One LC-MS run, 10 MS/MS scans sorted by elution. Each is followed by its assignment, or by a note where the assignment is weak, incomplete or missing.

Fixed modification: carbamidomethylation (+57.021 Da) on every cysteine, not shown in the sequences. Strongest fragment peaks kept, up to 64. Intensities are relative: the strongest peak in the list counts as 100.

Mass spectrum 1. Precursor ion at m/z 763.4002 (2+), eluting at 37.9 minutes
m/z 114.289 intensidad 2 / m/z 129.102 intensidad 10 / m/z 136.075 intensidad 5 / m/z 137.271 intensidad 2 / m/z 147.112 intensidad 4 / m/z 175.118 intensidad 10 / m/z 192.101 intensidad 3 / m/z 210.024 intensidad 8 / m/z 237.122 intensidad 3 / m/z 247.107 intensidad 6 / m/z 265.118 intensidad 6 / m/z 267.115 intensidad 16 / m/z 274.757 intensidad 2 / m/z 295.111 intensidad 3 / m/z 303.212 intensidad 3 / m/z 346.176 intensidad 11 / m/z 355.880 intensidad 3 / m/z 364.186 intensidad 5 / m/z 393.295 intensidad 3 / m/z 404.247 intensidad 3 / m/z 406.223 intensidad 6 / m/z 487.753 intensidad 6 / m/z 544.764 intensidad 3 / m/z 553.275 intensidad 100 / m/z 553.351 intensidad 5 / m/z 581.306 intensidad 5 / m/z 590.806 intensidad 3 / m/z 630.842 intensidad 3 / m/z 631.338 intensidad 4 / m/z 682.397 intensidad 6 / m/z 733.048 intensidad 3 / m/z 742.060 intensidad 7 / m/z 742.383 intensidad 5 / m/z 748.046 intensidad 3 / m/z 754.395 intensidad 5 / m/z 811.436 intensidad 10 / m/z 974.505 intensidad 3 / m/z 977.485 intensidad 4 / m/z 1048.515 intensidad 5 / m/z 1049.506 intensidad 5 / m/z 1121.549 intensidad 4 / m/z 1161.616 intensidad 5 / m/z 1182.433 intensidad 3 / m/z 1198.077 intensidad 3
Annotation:
- 147.112: y_1 +K
- 404.247: y_3 +EK
- 977.485: y_8
- 1048.515: y_9 +A
- 1161.616: y_10 +L
- 581.306: y_10++
- 630.842: y_11++ +V
- 265.118: b_2 +YT
- 364.186: b_3 +V
- 1121.549: b_10
- 129.102: y_1-H2O
- 247.107: b_2-H2O
- 346.176: b_3-H2O
- 237.122: a_2
- 754.395: prec-NH3++
- 136.075: imm(Y)
- 631.338: y_11++ isotope
Call: YTVLAENKSDEKK picked at isotope +1
Probability: 99%
PTMs: none | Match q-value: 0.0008 | Measured neutral mass: 1524.786 Da (M+1 peak)

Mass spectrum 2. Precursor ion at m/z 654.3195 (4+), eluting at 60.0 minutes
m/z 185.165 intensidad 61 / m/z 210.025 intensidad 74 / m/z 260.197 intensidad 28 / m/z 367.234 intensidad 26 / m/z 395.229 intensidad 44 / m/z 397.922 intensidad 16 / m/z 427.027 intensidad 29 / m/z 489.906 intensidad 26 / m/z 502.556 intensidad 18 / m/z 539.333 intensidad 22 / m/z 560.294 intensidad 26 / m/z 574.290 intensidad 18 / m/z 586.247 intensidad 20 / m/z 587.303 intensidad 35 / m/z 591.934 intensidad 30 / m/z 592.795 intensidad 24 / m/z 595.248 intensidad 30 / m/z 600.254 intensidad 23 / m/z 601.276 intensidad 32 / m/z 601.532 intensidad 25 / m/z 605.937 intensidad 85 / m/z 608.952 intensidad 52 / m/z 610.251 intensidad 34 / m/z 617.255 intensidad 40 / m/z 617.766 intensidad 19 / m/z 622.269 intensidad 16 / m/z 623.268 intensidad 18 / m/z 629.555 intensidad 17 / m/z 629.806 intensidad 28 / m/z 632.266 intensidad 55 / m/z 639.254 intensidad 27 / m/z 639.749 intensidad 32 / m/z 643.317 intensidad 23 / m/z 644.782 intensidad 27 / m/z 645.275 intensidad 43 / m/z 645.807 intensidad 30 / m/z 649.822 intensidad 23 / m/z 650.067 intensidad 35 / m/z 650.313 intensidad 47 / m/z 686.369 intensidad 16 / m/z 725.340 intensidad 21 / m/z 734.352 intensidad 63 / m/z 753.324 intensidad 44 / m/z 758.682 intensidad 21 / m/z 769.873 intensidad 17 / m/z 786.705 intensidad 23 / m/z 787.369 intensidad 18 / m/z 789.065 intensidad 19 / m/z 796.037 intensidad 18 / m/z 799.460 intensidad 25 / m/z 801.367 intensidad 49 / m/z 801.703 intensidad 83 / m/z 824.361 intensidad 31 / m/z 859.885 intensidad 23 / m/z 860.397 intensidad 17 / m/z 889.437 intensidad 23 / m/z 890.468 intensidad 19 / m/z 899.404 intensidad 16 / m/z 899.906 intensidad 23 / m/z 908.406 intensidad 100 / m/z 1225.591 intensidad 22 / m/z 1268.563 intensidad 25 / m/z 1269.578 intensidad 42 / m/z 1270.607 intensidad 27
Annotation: no ion series assigned
Call: no reliable match
Measured neutral mass: 2613.249 Da

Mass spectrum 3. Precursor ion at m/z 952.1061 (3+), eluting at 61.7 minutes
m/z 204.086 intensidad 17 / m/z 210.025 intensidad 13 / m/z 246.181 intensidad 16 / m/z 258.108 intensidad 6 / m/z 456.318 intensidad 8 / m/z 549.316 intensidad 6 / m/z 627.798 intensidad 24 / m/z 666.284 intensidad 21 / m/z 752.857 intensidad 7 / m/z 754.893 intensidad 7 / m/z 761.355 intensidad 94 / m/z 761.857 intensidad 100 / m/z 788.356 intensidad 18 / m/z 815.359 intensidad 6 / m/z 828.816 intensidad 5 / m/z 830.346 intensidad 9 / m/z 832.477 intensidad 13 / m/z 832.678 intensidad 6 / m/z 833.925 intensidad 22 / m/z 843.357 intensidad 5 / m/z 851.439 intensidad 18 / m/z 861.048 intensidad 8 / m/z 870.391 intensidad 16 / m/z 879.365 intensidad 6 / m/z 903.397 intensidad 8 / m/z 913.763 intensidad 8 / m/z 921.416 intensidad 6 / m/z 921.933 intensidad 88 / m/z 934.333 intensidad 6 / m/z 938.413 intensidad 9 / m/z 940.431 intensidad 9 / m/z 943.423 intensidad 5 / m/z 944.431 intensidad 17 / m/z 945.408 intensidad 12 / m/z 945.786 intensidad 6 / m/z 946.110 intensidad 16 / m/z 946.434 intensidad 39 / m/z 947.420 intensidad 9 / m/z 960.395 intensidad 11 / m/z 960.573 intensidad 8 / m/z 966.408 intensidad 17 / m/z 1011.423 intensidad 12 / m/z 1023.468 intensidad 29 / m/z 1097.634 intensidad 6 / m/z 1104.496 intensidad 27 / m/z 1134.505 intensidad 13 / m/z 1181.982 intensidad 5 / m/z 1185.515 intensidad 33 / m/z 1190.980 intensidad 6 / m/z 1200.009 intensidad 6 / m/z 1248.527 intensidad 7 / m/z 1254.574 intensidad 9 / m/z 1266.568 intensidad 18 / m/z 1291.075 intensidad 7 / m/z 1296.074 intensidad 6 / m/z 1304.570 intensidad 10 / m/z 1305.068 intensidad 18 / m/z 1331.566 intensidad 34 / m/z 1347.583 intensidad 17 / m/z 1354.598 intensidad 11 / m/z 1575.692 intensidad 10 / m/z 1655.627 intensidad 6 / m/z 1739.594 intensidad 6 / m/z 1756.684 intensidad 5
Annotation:
- 246.181: y_2 +VK
- 456.318: y_4 +PI
- 832.477: y_8
- 960.573: y_9 +K
- 1097.634: y_10 +H
- 549.316: y_10++
- 913.763: y_23+++
- 830.346: b_6
- 828.816: b_13++
- 1200.009: b_20++
- 1248.527: b_21++ +P
- 1305.068: b_22++ +I
- 1354.598: b_23++ +V
- 1190.980: b_20-H2O++
- 1296.074: b_22-H2O++
- 946.110: prec-H2O+++
- 946.434: prec-NH3+++
Call: DEYERHN[+0.9840]SYTCEATHKTSTSPIVK
Probability: 65%
Could also be: DEYERHNSYTCEATHKTSTSPIVK picked at isotope +1 - 15%
Measured neutral mass: 2853.296 Da

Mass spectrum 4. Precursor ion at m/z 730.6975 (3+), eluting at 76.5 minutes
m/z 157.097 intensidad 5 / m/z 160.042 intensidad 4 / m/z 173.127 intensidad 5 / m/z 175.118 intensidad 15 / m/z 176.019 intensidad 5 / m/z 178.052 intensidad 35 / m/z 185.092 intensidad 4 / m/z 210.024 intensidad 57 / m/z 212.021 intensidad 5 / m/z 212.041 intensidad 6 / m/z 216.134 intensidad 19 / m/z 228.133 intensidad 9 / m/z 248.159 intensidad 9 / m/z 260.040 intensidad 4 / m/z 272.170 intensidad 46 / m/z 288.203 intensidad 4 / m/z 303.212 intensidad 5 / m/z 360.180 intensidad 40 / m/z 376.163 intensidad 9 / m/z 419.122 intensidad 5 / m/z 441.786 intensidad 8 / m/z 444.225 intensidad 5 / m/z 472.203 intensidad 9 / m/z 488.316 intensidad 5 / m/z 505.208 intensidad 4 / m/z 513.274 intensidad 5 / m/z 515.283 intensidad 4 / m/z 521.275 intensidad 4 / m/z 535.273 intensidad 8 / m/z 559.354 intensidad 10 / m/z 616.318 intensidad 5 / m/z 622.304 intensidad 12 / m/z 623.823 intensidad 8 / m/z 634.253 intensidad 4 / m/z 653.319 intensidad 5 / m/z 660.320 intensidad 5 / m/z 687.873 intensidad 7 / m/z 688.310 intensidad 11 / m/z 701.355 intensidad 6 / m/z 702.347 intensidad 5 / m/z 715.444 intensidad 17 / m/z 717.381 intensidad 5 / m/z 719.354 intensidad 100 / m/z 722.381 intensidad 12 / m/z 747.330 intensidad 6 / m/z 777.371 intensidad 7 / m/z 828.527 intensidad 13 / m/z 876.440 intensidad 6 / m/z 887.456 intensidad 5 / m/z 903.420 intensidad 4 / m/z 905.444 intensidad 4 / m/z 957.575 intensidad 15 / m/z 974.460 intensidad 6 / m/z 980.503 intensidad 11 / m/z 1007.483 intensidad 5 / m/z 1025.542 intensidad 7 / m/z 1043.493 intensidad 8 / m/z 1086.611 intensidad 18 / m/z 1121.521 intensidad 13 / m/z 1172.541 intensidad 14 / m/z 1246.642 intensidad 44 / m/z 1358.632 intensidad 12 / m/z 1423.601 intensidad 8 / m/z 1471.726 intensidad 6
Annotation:
- 248.159: y_2 +TK
- 535.273: y_5 +SAE
- 622.304: y_6 +S
- 719.354: y_7 +P
- 360.180: y_7++
- 1043.493: y_11
- 1172.541: y_12 +E
- 515.283: b_5
- 616.318: b_6 +T
- 717.381: b_7 +T
- 905.444: b_9 +TS
- 1358.632: b_14
- 1471.726: b_15 +L
- 701.355: y_7-H2O
- 1007.483: y_20-H2O++
- 887.456: b_9-H2O
- 444.225: b_9-H2O++
- 228.133: GGL internal
- 472.203: PSSAE internal
Call: ASKVETTTSLEN[-17.0265]GGLPSSAETK
Probability: 70%
Measured neutral mass: 2189.071 Da

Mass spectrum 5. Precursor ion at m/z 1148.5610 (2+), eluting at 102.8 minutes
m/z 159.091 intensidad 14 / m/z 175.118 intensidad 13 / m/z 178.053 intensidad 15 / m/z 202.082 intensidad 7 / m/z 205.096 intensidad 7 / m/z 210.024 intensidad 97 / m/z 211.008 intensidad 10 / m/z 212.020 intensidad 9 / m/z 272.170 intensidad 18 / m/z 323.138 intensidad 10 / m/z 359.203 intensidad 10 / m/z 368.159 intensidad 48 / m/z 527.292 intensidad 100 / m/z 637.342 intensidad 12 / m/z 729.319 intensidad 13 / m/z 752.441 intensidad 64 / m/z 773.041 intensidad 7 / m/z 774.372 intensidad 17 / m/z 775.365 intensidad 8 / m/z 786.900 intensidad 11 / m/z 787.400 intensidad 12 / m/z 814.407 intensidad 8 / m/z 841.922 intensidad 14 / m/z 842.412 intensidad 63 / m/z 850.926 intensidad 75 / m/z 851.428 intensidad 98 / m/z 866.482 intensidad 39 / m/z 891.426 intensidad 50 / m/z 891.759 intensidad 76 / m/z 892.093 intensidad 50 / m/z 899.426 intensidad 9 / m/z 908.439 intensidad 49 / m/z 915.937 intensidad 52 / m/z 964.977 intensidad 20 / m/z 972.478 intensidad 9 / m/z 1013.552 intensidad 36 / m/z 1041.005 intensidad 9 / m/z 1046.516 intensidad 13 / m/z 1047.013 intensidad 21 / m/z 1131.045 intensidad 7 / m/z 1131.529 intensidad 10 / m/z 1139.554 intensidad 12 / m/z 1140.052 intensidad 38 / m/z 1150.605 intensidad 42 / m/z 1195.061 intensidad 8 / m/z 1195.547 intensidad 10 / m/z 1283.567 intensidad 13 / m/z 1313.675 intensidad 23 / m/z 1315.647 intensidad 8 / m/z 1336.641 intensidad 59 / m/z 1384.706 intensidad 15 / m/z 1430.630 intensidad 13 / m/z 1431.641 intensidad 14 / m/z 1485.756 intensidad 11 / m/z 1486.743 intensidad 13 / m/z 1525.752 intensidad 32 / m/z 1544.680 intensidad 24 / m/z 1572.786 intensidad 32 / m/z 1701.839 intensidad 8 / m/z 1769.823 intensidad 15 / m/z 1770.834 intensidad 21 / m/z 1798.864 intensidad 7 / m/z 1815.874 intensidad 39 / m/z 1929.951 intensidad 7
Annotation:
- 175.118: y_1 +R
- 272.170: y_2 +P
- 359.203: y_3 +S
- 527.292: y_5 +PA
- 752.441: y_7 +PK
- 866.482: y_8 +N
- 1013.552: y_9 +F
- 1150.605: y_10 +H
- 1313.675: y_11 +Y
- 1384.706: y_12 +A
- 1485.756: y_13 +T
- 1572.786: y_14 +S
- 786.900: y_14++
- 850.926: y_15++ +Q
- 1815.874: y_16 +N[+0.9840]
- 908.439: y_16++
- 964.977: y_17++ +L
- 1046.516: y_18++ +Y
- 205.096: b_2 +GF
- 368.159: b_3 +Y
- 1283.567: b_11
- 1430.630: b_12 +F
- 1544.680: b_13 +N
- 1769.823: b_15 +PK
- 841.922: y_15-H2O++
- 842.412: y_15-NH3++
- 899.426: y_16-H2O++
- 1139.554: prec-H2O++
- 1140.052: prec-NH3++
- 787.400: y_14++ isotope
- 851.428: y_15++ isotope
- 1047.013: y_18++ isotope
- 1431.641: b_12 isotope
- 1770.834: b_15 isotope
Call: GFYLN[+0.9840]QSTAYHFNPKPASPR
Probability: 80%
Could also be: GFYLNQ[+0.9840]STAYHFNPKPASPR - 20%
Measured neutral mass: 2295.107 Da

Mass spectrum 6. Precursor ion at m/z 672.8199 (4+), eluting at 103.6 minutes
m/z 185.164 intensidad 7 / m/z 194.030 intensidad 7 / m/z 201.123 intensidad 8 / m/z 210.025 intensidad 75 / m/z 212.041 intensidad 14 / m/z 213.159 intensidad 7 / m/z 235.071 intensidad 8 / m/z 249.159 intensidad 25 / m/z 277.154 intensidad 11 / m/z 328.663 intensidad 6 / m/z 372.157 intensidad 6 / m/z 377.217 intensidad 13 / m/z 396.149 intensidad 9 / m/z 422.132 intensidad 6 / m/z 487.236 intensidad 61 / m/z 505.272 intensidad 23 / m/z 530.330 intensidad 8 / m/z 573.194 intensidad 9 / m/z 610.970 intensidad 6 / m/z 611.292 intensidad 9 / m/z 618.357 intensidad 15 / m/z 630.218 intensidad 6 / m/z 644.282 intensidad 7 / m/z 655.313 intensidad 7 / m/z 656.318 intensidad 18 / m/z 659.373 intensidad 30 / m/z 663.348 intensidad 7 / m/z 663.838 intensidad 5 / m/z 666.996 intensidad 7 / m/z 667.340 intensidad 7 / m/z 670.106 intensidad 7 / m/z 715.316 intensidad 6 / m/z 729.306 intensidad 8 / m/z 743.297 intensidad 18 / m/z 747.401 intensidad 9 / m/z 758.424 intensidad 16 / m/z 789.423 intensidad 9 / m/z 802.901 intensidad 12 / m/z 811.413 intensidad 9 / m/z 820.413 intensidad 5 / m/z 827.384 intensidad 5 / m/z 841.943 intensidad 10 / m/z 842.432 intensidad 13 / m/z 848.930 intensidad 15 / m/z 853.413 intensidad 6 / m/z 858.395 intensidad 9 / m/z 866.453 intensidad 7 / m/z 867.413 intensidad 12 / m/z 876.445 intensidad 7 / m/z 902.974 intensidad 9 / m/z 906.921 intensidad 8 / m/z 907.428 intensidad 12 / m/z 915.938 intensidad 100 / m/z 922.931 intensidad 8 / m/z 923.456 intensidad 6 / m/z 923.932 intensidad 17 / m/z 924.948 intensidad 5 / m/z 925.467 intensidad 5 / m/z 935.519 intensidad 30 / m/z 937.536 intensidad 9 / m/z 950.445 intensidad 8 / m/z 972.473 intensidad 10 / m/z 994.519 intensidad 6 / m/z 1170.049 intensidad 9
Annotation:
- 377.217: y_3 +TTR
- 505.272: y_4 +Q
- 618.357: y_5 +L
- 747.401: y_6 +E
- 876.445: y_7 +E
- 867.413: y_14++
- 915.938: y_15++ +P
- 610.970: y_15+++
- 972.473: y_16++ +I
- 858.395: b_7
- 906.921: b_15++
- 487.236: y_8-NH3++
- 907.428: y_15-NH3++
- 655.313: PGQTRD internal
Call: LGYEEH[+15.9949]IPGQTRDWNEELQTTR
Probability: 30%
Could also be: LGYEEHIP[+15.9949]GQTRDWNEELQTTR - 5%
Measured neutral mass: 2687.250 Da

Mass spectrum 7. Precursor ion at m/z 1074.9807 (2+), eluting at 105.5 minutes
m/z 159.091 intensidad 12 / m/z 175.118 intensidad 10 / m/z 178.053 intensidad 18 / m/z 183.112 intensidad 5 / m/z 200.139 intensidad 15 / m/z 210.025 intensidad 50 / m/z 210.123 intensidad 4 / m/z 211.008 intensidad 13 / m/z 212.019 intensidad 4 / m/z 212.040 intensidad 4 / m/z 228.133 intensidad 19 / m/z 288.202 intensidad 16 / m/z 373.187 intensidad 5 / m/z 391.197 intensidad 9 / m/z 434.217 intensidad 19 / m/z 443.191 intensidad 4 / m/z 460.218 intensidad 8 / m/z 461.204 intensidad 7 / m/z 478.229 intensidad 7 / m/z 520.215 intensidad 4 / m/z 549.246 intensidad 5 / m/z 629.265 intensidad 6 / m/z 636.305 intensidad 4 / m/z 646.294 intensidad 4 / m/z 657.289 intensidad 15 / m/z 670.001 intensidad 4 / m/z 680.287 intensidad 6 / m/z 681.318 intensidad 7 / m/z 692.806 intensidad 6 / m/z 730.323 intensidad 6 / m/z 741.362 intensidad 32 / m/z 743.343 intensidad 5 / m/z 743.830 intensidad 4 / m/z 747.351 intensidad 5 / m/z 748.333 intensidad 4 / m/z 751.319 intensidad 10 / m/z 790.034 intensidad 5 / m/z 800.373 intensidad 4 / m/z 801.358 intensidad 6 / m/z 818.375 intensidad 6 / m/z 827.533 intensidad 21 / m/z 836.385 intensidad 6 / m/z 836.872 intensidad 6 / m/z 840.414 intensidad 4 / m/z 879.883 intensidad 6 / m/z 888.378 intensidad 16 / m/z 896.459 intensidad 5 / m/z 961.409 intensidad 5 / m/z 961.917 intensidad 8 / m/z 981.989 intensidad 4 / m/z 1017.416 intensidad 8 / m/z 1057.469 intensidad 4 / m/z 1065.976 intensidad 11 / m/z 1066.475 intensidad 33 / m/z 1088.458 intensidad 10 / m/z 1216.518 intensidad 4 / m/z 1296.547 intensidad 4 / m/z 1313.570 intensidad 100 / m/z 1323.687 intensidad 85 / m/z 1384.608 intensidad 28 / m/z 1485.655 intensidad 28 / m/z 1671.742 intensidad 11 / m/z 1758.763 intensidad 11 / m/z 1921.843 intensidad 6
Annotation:
- 175.118: y_1 +R
- 434.217: y_3 +CV
- 549.246: y_4 +D
- 680.287: y_5 +M
- 751.319: y_6 +A
- 888.378: y_7 +H
- 1017.416: y_8 +E
- 1088.458: y_9 +A
- 1216.518: y_10 +Q
- 1313.570: y_11 +P
- 657.289: y_11++
- 1384.608: y_12 +A
- 692.806: y_12++
- 1485.655: y_13 +T
- 1671.742: y_14 +W
- 1758.763: y_15 +S
- 879.883: y_15++
- 1921.843: y_16 +Y
- 961.409: y_16++
- 228.133: b_2 +QV
- 391.197: b_3 +Y
- 478.229: b_4 +S
- 836.385: b_7 +WTA
- 1296.547: y_11-NH3
- 210.123: b_2-H2O
- 373.187: b_3-H2O
- 460.218: b_4-H2O
- 461.204: b_4-NH3
- 646.294: b_5-H2O
- 747.351: b_6-H2O
- 748.333: b_6-NH3
- 818.375: b_7-H2O
- 200.139: a_2
- 1065.976: prec-H2O++
- 1066.475: prec-NH3++
- 159.091: imm(W)
- 961.917: y_16++ isotope
Call: QVYSWTAPQAEHAMDCVR
Probability: 99%
PTMs: only the fixed ones | Precursor error: -2.3 ppm | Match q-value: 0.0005 | Measured neutral mass: 2147.947 Da

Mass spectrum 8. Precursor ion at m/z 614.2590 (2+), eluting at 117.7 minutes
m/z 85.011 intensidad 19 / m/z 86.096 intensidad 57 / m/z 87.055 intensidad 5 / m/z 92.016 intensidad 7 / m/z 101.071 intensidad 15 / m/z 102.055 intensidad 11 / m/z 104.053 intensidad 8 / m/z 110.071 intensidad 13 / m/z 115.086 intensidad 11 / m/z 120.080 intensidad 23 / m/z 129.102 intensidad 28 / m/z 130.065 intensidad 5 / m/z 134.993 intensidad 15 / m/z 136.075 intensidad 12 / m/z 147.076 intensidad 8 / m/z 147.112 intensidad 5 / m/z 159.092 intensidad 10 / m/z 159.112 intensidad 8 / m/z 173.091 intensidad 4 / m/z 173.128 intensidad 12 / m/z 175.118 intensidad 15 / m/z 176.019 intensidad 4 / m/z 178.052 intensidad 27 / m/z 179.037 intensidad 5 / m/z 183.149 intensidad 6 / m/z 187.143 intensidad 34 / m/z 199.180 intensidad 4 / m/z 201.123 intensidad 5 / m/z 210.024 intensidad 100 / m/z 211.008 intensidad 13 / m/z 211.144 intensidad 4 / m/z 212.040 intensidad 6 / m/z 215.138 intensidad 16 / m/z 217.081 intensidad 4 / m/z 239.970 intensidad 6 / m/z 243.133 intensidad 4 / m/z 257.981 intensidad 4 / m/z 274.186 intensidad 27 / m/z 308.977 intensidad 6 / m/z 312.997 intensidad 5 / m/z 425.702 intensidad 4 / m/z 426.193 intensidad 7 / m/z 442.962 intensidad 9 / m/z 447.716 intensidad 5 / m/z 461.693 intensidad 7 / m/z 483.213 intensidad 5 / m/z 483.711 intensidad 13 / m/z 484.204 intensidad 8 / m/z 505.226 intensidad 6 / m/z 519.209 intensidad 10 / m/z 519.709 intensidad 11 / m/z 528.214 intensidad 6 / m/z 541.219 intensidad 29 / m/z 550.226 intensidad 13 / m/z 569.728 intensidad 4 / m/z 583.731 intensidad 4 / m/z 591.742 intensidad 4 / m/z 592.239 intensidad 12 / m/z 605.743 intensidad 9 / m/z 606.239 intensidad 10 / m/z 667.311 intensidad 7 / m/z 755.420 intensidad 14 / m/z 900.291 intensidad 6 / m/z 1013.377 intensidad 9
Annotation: no ion series assigned
Call: none found
Measured neutral mass: 1226.503 Da

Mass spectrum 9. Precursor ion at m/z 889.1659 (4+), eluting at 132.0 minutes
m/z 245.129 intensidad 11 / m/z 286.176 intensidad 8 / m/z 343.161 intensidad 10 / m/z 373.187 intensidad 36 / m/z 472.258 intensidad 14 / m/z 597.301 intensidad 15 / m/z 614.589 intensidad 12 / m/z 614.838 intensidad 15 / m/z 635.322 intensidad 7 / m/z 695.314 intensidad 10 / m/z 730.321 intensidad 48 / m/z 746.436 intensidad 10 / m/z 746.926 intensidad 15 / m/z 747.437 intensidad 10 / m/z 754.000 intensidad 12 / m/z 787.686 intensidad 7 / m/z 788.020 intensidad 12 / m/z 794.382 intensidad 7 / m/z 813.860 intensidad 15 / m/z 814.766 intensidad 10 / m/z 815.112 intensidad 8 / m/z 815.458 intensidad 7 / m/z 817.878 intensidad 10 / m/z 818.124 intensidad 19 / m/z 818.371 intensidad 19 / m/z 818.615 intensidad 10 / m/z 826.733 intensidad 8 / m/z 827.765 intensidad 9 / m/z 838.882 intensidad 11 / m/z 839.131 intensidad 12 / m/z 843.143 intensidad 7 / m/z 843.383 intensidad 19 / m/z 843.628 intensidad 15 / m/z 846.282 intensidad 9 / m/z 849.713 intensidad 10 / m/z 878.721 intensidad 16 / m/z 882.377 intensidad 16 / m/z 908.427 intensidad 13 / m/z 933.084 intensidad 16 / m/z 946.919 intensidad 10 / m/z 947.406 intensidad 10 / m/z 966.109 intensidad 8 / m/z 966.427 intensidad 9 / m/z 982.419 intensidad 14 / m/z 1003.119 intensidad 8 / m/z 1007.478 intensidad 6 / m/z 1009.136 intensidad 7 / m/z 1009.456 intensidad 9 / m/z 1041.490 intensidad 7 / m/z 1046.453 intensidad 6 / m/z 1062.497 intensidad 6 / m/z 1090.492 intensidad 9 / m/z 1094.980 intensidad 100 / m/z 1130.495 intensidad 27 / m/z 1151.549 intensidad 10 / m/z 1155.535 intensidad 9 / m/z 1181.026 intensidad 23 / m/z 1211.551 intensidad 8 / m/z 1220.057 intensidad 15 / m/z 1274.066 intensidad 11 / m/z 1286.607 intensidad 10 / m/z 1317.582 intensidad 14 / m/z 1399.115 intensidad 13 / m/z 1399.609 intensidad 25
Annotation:
- 597.301: y_5
- 813.860: y_14++
- 882.377: y_15++ +H
- 946.919: y_16++ +E
- 982.419: y_17++ +A
- 1046.453: y_18++ +Q
- 1094.980: y_19++ +P
- 730.321: y_19+++
- 1130.495: y_20++ +A
- 754.000: y_20+++
- 1181.026: y_21++ +T
- 787.686: y_21+++
- 1274.066: y_22++ +W
- 849.713: y_22+++
- 1317.582: y_23++ +S
- 878.721: y_23+++
- 1399.115: y_24++ +Y
- 933.084: y_24+++
- 966.109: y_25+++ +V
- 817.878: y_28++++ +PFQ
- 286.176: b_3 +IAT
- 245.129: y_2-NH3
- 373.187: PFQ internal
- 472.258: PFQV internal
- 635.322: PFQVY internal
- 788.020: y_21+++ isotope
- 818.124: y_28++++ isotope
- 818.371: y_28++++ 2nd isotope
- 818.615: y_28++++ 3rd isotope
- 1399.609: y_24++ isotope
Call: IATPFQVYSWTAPQAEHAMD[-18.0106]CVRAEDAYTSR
Probability: 15%
Could also be: IATPFQVYSWTAPQAEHAMDCVRAED[-18.0106]AYTSR - 15%; IATPFQVYSWTAPQAEHAMDCVRAE[-18.0106]DAYTSR - 5%
Measured neutral mass: 3552.634 Da

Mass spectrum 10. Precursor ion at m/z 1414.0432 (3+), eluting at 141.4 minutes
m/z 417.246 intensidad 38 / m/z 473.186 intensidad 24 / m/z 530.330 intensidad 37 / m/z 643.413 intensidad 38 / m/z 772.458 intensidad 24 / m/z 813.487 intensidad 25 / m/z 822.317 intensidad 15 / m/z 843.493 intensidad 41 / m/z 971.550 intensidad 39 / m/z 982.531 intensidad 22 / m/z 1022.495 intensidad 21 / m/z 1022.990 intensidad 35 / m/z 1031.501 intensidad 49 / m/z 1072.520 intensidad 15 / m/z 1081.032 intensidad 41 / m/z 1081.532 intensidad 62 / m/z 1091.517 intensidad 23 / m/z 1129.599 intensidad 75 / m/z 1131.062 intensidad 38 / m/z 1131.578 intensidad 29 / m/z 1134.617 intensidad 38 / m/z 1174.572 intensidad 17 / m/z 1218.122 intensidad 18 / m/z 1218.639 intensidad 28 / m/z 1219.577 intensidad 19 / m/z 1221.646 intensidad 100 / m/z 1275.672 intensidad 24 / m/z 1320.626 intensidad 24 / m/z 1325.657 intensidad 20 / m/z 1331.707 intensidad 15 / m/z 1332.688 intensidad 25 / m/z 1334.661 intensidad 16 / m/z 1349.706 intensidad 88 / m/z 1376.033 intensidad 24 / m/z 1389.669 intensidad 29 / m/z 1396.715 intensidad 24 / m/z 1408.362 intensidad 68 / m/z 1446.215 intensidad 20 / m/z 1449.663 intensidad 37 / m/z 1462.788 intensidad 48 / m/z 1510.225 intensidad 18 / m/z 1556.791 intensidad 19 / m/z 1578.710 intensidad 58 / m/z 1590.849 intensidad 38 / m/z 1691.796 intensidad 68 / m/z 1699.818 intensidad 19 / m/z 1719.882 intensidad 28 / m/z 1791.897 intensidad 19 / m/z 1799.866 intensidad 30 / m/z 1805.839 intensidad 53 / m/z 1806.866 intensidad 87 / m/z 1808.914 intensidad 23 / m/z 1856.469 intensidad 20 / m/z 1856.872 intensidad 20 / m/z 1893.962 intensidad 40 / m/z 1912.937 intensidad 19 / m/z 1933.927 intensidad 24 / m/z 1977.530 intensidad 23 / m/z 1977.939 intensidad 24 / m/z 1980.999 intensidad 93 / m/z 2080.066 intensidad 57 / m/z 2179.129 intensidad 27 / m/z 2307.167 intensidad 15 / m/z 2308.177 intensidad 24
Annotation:
- 417.246: y_3 +ELR
- 530.330: y_4 +I
- 643.413: y_5 +I
- 772.458: y_6 +E
- 843.493: y_7 +A
- 971.550: y_8 +Q
- 1131.578: y_9 +C
- 1977.939: y_17
- 473.186: b_4
- 822.317: b_6 +WY
- 1091.517: b_8 +IR
- 1219.577: b_9 +Q
- 1320.626: b_10 +T
- 1449.663: b_11 +E
- 1578.710: b_12 +E
- 1691.796: b_13 +L
- 1805.839: b_14 +N
- 1933.927: b_15 +K
- 1031.501: b_16++ +Q
- 1081.032: b_17++ +V
- 1389.669: b_23++
- 1446.215: b_24++ +L
- 1510.225: b_25++ +Q
- 1699.818: y_14-NH3
- 1022.495: b_16-H2O++
- 1022.990: b_16-NH3++
- 1072.520: b_17-NH3++
- 1081.532: b_17++ isotope
Call: DVEEWYIRQTEELNKQVVSSSEQLQSCQAEIIELR picked at isotope +3
Probability: 90%
PTMs: only the fixed ones | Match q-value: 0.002 | Measured neutral mass: 4239.108 Da (M+3 peak)

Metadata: Species in the dataset: Homo sapiens and Mus musculus. The proteins had been digested by trypsin. What were the spectra measured on? Q Exactive.